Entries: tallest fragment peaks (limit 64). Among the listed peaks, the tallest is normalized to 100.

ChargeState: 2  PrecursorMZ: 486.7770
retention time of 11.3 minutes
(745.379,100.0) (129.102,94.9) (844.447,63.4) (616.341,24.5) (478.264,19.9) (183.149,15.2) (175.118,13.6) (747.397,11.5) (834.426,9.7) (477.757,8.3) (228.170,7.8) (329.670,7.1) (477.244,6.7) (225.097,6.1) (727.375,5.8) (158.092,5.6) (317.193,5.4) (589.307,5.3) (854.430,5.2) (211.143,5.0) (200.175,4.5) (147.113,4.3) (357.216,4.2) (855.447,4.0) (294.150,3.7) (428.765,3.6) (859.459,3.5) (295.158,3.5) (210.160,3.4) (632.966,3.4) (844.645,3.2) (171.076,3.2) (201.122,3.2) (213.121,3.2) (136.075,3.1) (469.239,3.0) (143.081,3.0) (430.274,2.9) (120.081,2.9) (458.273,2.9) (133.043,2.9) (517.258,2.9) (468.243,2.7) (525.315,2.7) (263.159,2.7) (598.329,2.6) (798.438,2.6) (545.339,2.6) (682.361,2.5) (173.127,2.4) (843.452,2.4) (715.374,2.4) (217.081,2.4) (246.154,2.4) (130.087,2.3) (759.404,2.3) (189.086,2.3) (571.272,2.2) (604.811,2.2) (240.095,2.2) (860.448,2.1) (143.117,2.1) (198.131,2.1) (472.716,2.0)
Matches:
1. KVEEGLAAR, probability 99%
Modified residues: none
Precursor error: -0.6 ppm
Intensity explained: 51%
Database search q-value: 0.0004
Fragment annotation: 745.38 y7; 844.45 y8; 616.34 y6; 478.26 prec-NH3++; 175.12 y1; 228.17 b2; 727.38 y7-H2O; 158.09 y1-NH3; 317.19 y3; 211.14 b2-NH3; 200.18 a2; 357.22 b3; 210.16 b2-H2O; 143.08 internal AA; 430.27 y4; 468.24 b4-H2O; 598.33 y6-H2O; 798.44 b8; 246.15 y2

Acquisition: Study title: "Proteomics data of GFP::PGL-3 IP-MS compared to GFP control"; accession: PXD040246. The sample is from Caenorhabditis elegans. Sample conditions: material: embryos; treatment: heat stress (26 °C); extract: GFP-Trap immunoprecipitation. Peptides were generated by digestion with trypsin. Acquired on Orbitrap Exploris 480 with HCD.